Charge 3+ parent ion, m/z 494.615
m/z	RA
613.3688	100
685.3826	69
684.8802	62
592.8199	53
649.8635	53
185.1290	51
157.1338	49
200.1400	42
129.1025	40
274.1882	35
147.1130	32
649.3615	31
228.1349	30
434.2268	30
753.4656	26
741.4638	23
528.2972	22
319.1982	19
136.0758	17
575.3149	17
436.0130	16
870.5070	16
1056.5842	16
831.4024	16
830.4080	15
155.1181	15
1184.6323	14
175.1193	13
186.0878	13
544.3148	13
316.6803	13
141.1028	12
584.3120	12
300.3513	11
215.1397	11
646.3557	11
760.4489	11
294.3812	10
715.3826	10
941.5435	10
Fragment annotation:
mz,ion
175.1193,y1
274.1882,y2
613.3688,y5
741.4638,y6
870.5070,y7
941.5435,y8
528.2972,y9^2
1184.6323,y10
592.8199,y10^2
649.3615,y11^2
684.8802,y12^2
185.1290,b2
157.1338,a2
186.0878,internal-NA
685.3826,y12^2+i
First choice: IAIENAEKPIEVR (99%)
Mods: none; Molecular formula: C65H112N18O21; Calculated mass: 1480.8249 Da; Share of listed intensity explained: 53%; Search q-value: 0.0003; Protein's organism: Plasmodium berghei

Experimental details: Sample species: Plasmodium berghei ANKA. Proteins separated by SDS-PAGE, 180-220 kDa band excised, in-gel trypsin digestion, TiO2 then Fe-NTA phosphopeptide enrichment; nanoLC C18 90 min gradient, Orbitrap Fusion Lumos DDA with HCD. Experimental condition: strain: ANKA. Enzyme: trypsin. Instrument = Orbitrap Fusion Lumos.